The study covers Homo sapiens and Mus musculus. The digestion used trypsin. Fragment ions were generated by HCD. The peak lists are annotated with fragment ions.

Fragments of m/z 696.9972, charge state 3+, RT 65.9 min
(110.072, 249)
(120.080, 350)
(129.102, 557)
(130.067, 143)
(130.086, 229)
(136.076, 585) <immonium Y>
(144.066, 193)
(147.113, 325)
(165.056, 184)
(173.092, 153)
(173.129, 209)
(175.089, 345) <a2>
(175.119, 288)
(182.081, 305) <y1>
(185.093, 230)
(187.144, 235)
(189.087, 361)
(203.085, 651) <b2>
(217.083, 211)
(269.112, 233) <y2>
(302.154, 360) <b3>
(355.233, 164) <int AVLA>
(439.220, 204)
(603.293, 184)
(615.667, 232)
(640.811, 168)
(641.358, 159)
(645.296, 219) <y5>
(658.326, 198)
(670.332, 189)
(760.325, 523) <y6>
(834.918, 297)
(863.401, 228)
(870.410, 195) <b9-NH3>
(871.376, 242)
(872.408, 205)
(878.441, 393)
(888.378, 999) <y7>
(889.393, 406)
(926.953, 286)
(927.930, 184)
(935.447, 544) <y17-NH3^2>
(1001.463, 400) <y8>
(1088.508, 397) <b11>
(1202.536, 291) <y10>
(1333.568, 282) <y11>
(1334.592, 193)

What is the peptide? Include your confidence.
MAVLANGVMNSLQDRYGSY [99%]

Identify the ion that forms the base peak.
m/z 888.378 is y7: the last 7 residues (QDRYGSY), charge 1+.

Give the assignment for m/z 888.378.
m/z 888.378 corresponds to y7, i.e. the last 7 residues (QDRYGSY), charge 1+.